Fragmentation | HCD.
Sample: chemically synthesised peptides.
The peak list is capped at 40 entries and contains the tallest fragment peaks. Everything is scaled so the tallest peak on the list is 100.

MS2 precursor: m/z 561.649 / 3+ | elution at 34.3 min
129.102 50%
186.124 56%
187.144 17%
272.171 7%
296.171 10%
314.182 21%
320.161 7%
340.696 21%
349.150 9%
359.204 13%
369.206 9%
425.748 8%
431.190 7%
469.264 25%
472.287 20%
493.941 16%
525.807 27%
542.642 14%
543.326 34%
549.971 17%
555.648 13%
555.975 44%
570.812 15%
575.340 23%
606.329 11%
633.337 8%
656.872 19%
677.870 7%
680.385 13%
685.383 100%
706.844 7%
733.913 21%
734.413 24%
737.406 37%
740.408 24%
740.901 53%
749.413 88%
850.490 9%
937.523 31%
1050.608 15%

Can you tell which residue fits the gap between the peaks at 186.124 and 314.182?
Taking the difference yields 128.058, in agreement with glutamine (Q), residue mass 128.059.

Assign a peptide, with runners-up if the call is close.
GKQGYVISLGHALSPR [99%]

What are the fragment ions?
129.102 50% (?)
186.124 56% (b_2)
187.144 17% (?)
272.171 7% (y_2)
296.171 10% (b_3-H2O)
314.182 21% (b_3)
320.161 7% (internal-GYV)
340.696 21% (y_6++)
349.150 9% (internal-QGY)
359.204 13% (y_3)
369.206 9% (y_7++)
425.748 8% (y_8++)
431.190 7% (?)
469.264 25% (y_9++)
472.287 20% (y_4)
493.941 16% (?)
525.807 27% (y_10++)
542.642 14% (y_15+++)
543.326 34% (y_5)
549.971 17% (?)
555.648 13% (precursor-H2O+++)
555.975 44% (precursor-NH3+++)
570.812 15% (b_11++)
575.340 23% (y_11++)
606.329 11% (b_12++)
633.337 8% (b_6)
656.872 19% (y_12++)
677.870 7% (?)
680.385 13% (y_6)
685.383 100% (y_13++)
706.844 7% (?)
733.913 21% (?)
734.413 24% (?)
737.406 37% (y_7)
740.408 24% (y_14-H2O++)
740.901 53% (y_14-NH3++)
749.413 88% (y_14++)
850.490 9% (y_8)
937.523 31% (y_9)
1050.608 15% (y_10)